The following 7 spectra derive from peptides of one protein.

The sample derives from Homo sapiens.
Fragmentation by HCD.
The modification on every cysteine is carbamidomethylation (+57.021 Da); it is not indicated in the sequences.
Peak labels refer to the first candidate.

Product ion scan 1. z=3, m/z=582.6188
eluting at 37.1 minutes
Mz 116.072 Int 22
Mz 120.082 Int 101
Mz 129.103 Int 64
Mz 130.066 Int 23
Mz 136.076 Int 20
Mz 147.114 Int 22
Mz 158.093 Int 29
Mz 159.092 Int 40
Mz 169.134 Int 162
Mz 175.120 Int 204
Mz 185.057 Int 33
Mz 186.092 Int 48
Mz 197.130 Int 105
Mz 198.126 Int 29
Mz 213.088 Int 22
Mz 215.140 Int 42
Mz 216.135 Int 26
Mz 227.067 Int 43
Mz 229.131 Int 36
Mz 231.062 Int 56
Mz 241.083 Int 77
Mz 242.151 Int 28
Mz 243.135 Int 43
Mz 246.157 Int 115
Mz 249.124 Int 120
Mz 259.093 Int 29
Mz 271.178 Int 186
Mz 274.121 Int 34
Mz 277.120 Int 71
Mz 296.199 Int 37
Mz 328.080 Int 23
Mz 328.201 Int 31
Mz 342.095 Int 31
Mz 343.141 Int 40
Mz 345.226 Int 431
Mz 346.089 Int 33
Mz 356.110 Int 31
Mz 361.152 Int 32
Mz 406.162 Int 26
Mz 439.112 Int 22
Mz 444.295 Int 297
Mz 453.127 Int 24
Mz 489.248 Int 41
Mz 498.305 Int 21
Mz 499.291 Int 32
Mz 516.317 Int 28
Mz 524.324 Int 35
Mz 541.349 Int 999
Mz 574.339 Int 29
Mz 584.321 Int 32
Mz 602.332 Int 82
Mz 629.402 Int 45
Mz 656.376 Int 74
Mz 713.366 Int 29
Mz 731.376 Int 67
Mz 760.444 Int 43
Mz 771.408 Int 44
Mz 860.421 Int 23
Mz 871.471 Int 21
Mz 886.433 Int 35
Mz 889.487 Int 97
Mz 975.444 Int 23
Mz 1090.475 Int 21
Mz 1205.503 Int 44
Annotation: 175.120 [y1], 246.157 [y2], 345.226 [y3], 444.295 [y4], 541.349 [y5], 271.178 [y5 2+], 656.376 [y6], 771.408 [y7], 886.433 [y8], 216.135 [b2], 489.248 [b4], 602.332 [b5], 731.376 [b6], 860.421 [b7], 975.444 [b8], 1090.475 [b9], 1205.503 [b10], 158.093 [y1-NH3], 229.131 [y2-NH3], 328.201 [y3-NH3], 524.324 [y5-NH3], 198.126 [b2-H2O], 584.321 [b5-H2O], 713.366 [b6-H2O], 574.339 [a5], 169.134 [int PV-CO], 197.130 [int PV], 213.088 [int DP], 215.140 [int LE-CO], 231.062 [int DD], 241.083 [int EE-H2O], 243.135 [int LE], 259.093 [int EE], 274.121 [int SW], 296.199 [int PVV], 343.141 [int SSW-H2O], 346.089 [int DDD], 361.152 [int SSW], 159.092 [imm(W)]
Candidates, best first: {"KSSWLEEDDDPVVAR": "99%"}

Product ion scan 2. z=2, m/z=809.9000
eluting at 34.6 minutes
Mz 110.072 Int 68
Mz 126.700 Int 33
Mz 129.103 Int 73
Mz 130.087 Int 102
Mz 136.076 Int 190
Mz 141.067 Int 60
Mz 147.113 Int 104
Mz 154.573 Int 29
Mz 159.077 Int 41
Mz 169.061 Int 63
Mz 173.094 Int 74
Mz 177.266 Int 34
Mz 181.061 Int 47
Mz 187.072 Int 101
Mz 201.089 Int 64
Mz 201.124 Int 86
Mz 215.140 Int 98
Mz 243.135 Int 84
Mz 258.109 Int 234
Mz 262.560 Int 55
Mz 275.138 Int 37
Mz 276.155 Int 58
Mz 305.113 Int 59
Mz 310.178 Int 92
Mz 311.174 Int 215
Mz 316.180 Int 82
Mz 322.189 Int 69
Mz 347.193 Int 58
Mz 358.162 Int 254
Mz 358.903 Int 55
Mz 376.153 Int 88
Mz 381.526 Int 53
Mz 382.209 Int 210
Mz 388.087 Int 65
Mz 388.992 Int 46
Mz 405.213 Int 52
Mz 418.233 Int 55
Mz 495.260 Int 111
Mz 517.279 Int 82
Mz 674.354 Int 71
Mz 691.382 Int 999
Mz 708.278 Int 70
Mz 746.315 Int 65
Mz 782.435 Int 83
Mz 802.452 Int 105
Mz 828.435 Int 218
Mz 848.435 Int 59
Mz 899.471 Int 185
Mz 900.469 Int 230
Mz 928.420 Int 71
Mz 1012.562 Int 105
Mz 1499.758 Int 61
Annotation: 147.113 [y1], 310.178 [y2], 495.260 [y4], 691.382 [y6], 828.435 [y7], 899.471 [y8], 1012.562 [y9], 187.072 [b2], 258.109 [b3], 928.420 [b9], 129.103 [y1-H2O], 130.087 [y1-NH3], 674.354 [y6-NH3], 169.061 [b2-H2O], 159.077 [a2], 173.094 [int AE-CO], 201.089 [int AE], 311.174 [int PVN], 322.189 [int LAH], 382.209 [int PVNA], 405.213 [int GYLA], 110.072 [imm(H)], 136.076 [imm(Y)]
Candidates, best first: {"ADAEGYLAHPVNAYK": "99%"}

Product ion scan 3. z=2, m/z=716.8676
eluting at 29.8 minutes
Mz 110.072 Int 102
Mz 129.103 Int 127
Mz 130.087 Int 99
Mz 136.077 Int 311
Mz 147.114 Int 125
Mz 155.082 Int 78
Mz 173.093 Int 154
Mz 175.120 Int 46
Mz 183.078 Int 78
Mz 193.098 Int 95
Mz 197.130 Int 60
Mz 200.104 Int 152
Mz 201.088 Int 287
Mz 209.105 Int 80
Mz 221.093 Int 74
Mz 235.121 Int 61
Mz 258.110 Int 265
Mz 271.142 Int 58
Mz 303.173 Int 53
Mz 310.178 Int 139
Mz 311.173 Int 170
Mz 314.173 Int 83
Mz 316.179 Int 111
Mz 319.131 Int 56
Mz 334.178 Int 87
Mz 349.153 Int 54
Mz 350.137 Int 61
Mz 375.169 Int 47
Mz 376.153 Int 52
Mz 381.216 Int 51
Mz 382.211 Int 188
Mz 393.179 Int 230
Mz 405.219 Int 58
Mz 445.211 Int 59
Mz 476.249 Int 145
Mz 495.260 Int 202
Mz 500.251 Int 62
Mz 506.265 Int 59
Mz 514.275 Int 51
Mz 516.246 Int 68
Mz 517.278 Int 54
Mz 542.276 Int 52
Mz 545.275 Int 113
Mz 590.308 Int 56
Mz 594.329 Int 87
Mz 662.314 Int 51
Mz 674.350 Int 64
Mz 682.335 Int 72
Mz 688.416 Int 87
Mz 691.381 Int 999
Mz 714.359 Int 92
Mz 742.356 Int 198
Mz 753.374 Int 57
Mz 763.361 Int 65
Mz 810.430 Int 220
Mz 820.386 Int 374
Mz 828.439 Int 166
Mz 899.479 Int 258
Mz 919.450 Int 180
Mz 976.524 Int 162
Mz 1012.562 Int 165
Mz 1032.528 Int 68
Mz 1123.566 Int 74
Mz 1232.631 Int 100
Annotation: 147.114 [y1], 310.178 [y2], 381.216 [y3], 495.260 [y4], 594.329 [y5], 691.381 [y6], 828.439 [y7], 899.479 [y8], 1012.562 [y9], 201.088 [b2], 258.110 [b3], 742.356 [b7], 1123.566 [b11], 129.103 [y1-H2O], 130.087 [y1-NH3], 674.350 [y6-NH3], 183.078 [b2-H2O], 516.246 [b5-H2O], 173.093 [a2], 714.359 [a7], 193.098 [int GY-CO], 197.130 [int PV], 209.105 [int AH], 221.093 [int GY], 235.121 [int HP], 311.173 [int PVN], 334.178 [int GYL], 349.153 [int NAY], 350.137 [int EGY], 382.211 [int PVNA], 405.219 [int GYLA], 545.275 [int PVNAY], 110.072 [imm(H)], 136.077 [imm(Y)]
Candidates, best first: {"AEGYLAHPVNAYK": "99%"}

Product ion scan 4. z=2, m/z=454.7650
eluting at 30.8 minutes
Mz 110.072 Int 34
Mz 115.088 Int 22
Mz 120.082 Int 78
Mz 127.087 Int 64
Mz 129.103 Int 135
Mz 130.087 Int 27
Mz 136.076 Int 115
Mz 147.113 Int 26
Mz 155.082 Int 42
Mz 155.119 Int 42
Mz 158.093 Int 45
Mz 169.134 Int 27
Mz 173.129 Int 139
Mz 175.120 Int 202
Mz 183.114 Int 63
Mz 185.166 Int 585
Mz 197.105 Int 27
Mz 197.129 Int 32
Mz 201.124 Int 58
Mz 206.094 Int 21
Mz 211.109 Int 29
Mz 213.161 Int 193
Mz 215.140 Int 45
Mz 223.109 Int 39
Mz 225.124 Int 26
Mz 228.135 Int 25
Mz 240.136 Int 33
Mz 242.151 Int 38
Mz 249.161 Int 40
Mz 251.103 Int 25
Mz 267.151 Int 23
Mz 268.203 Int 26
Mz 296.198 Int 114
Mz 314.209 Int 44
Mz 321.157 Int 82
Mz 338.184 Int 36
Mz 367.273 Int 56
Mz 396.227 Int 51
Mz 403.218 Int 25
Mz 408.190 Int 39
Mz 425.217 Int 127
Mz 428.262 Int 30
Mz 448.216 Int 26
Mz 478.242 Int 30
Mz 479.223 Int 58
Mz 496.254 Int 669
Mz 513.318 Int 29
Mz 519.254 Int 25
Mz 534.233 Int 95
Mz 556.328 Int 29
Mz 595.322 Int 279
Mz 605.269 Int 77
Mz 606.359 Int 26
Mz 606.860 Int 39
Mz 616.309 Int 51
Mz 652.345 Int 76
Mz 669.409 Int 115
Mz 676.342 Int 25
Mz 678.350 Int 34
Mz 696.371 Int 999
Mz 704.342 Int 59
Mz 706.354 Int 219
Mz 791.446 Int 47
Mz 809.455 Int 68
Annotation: 175.120 [y1], 338.184 [y2], 425.217 [y3], 496.254 [y4], 595.322 [y5], 696.371 [y6], 809.455 [y7], 213.161 [b2], 314.209 [b3], 158.093 [y1-NH3], 321.157 [y2-NH3], 408.190 [y3-NH3], 478.242 [y4-H2O], 479.223 [y4-NH3], 791.446 [y7-H2O], 396.227 [y7-H2O 2+], 296.198 [b3-H2O], 185.166 [a2], 173.129 [int TV-CO], 183.114 [int TV-H2O], 197.129 [int LT-H2O], 201.124 [int TV], 215.140 [int LT], 223.109 [int SY-CO], 251.103 [int SY], 136.076 [imm(Y)]
Candidates, best first: {"VLTVASYR": "99%"}

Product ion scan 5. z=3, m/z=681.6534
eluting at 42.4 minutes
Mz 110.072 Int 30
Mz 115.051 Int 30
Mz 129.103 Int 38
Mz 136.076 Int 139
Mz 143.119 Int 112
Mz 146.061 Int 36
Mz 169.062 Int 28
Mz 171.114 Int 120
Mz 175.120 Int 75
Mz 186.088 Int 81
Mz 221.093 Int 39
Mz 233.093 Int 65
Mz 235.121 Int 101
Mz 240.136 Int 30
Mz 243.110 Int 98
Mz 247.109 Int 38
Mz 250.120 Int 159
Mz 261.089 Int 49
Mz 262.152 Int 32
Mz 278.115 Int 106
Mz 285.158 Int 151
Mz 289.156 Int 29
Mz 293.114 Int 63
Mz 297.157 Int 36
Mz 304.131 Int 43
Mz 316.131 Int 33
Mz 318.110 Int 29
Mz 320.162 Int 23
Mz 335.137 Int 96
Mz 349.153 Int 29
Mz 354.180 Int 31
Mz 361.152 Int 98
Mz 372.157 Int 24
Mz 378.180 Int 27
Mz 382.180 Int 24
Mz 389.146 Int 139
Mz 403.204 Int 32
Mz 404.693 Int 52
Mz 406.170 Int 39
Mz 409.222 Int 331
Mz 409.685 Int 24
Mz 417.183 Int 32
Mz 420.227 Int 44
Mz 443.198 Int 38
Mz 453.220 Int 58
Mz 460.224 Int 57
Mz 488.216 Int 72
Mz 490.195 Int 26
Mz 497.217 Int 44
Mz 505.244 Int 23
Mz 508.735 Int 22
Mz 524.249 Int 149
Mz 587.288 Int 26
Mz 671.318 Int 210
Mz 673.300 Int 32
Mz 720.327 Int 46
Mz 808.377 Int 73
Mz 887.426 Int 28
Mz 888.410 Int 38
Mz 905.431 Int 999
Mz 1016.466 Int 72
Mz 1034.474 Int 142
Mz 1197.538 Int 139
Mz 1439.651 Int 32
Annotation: 175.120 [y1], 262.152 [y2], 409.222 [y3], 524.249 [y4], 671.318 [y5], 808.377 [y6], 404.693 [y6 2+], 905.431 [y7], 453.220 [y7 2+], 1034.474 [y8], 1197.538 [y9], 1439.651 [y12], 720.327 [y12 2+], 171.114 [b2], 285.158 [b3], 505.244 [b5], 887.426 [y7-H2O], 888.410 [y7-NH3], 1016.466 [y8-H2O], 508.735 [y8-H2O 2+], 488.216 [b5-NH3], 587.288 [b6-NH3], 143.119 [a2], 115.051 [int GG], 186.088 [int AN], 221.093 [int YG], 235.121 [int PH], 243.110 [int GGQ], 250.120 [int NY-CO], 278.115 [int NY], 293.114 [int YE], 320.162 [int YGV], 335.137 [int NYG], 349.153 [int ANY], 497.217 [int PHFD], 110.072 [imm(H)], 136.076 [imm(Y)]
Candidates, best first: {"VANYGVGGQYEPHFDFSR": "99%"}

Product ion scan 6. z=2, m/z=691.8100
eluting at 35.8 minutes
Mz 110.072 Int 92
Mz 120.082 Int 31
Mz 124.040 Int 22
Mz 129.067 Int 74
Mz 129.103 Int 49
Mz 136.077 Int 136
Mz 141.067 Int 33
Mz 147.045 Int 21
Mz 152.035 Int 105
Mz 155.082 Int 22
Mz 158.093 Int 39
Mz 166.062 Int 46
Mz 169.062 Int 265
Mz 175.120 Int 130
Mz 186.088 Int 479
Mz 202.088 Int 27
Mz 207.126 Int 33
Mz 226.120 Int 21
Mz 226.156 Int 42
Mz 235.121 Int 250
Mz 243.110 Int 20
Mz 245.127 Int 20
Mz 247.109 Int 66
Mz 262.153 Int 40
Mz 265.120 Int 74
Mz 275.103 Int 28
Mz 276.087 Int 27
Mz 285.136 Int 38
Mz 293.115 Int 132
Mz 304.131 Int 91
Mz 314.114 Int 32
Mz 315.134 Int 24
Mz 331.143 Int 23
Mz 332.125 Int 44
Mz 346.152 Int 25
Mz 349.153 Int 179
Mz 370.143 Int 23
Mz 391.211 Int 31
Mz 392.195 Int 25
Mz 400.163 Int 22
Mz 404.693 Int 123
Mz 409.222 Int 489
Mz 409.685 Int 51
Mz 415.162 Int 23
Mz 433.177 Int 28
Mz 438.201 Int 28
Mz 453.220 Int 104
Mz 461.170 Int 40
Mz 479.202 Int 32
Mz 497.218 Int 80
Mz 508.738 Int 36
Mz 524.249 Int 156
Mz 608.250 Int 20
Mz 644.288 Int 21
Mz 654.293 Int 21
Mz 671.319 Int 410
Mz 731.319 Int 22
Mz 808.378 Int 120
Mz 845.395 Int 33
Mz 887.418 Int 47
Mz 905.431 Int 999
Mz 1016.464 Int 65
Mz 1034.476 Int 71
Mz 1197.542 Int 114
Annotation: 175.120 [y1], 262.153 [y2], 409.222 [y3], 524.249 [y4], 671.319 [y5], 808.378 [y6], 404.693 [y6 2+], 905.431 [y7], 453.220 [y7 2+], 1034.476 [y8], 1197.542 [y9], 186.088 [b2], 349.153 [b3], 245.127 [y2-NH3], 391.211 [y3-H2O], 392.195 [y3-NH3], 654.293 [y5-NH3], 887.418 [y7-H2O], 1016.464 [y8-H2O], 508.738 [y8-H2O 2+], 169.062 [b2-NH3], 331.143 [b3-H2O], 332.125 [b3-NH3], 461.170 [b4-NH3], 158.093 [a2], 207.126 [int PH-CO], 235.121 [int PH], 265.120 [int YE-CO], 275.103 [int YE-H2O], 285.136 [int HF], 293.115 [int YE], 400.163 [int HFD], 497.218 [int PHFD], 644.288 [int PHFDF], 731.319 [int PHFDFS], 110.072 [imm(H)], 120.082 [imm(F)], 136.077 [imm(Y)]
Candidates, best first: {"GQYEPHFDFSR": "99%"}

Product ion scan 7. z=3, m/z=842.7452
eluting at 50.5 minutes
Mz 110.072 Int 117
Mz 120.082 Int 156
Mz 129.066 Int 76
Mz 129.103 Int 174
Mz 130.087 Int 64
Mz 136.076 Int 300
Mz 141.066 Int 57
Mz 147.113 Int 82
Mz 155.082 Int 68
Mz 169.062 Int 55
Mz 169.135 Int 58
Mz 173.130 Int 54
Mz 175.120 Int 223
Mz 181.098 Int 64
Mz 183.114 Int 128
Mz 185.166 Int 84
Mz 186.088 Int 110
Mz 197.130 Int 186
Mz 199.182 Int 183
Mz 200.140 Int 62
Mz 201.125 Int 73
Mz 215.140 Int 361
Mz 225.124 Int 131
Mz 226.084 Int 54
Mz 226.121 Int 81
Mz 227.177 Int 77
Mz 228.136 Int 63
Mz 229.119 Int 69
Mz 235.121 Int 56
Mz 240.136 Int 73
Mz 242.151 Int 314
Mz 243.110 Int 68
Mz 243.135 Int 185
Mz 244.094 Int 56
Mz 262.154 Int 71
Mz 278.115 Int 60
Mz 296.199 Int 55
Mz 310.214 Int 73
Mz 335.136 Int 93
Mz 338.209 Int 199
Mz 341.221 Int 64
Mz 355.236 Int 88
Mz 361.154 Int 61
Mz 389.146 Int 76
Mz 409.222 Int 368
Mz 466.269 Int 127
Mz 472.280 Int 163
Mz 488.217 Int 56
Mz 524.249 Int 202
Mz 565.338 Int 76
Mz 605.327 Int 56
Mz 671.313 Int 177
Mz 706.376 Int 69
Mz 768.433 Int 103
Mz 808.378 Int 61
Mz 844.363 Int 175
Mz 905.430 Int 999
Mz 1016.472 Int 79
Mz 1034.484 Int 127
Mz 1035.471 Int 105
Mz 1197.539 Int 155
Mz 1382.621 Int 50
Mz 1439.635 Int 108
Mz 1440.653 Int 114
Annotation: 175.120 [y1], 262.154 [y2], 409.222 [y3], 524.249 [y4], 671.313 [y5], 808.378 [y6], 905.430 [y7], 1034.484 [y8], 1197.539 [y9], 1382.621 [y11], 1439.635 [y12], 243.135 [b2], 768.433 [b7], 1016.472 [y8-H2O], 225.124 [b2-H2O], 338.209 [b3-H2O], 466.269 [b4-H2O], 565.338 [b5-H2O], 215.140 [a2], 186.088 [int AN], 199.182 [int LL-CO], 200.140 [int QV-CO], 227.177 [int LL], 228.136 [int QV], 235.121 [int PH], 242.151 [int LQ], 243.110 [int GGQ], 278.115 [int NY], 335.136 [int NYG], 341.221 [int LQV], 355.236 [int LLQ], 110.072 [imm(H)], 120.082 [imm(F)], 136.076 [imm(Y)]
Candidates, best first: {"ELLQVANYGVGGQYEPHFDFSR": "99%"}

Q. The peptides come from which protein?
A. Prolyl 4-hydroxylase subunit alpha-2 (P4HA2, O15460).

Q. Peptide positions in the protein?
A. ADAEGYLAHPVNAYK (74-88), AEGYLAHPVNAYK (76-88), VLTVASYR (373-380), KSSWLEEDDDPVVAR (383-397), ELLQVANYGVGGQYEPHFDFSR (414-435), VANYGVGGQYEPHFDFSR (418-435), GQYEPHFDFSR (425-435).

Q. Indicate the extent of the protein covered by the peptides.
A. Out of 535 residues, 60; that is 11%.